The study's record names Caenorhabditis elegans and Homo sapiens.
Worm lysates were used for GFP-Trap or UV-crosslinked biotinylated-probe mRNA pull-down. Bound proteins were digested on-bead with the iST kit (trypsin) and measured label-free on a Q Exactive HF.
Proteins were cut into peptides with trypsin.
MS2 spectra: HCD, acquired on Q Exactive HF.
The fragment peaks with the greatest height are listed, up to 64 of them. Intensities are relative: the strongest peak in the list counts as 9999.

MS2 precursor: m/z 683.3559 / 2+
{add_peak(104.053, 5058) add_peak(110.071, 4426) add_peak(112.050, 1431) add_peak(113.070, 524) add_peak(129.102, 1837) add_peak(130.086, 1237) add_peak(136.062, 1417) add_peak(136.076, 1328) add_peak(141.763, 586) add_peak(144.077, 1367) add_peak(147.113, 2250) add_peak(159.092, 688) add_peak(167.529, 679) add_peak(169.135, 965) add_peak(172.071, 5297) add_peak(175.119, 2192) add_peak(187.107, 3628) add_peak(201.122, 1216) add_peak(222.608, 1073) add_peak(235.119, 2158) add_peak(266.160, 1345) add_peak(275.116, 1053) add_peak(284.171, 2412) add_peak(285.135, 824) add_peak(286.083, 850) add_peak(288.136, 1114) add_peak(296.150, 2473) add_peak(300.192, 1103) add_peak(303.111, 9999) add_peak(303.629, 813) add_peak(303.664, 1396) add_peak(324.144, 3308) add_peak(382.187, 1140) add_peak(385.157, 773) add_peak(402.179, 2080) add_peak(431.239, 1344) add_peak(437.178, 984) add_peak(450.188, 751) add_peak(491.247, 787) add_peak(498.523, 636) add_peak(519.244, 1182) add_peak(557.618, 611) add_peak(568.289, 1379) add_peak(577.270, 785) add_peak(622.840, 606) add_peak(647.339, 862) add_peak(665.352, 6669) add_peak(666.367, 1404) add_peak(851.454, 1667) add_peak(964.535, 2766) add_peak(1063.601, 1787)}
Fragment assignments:
147.11: y1
284.17: y2
431.24: y3
665.35: y5
851.45: y6
964.54: y7
1063.60: y8
172.07: b2
303.11: b3
402.18: b4
129.10: y1-H2O
130.09: y1-NH3
266.16: y2-H2O
286.08: b3-NH3
385.16: b4-NH3
144.08: a2
275.12: a3
235.12: int. PH
285.14: int. HF
288.14: int. GMV
300.19: int. LK(cm)
382.19: int. PHF
519.24: int. PHFH
568.29: int. K(cm)PHF
104.05: M immonium
110.07: H immonium
Sequences that fit: {"NGMVLK(cm)PHFHK": "75%"}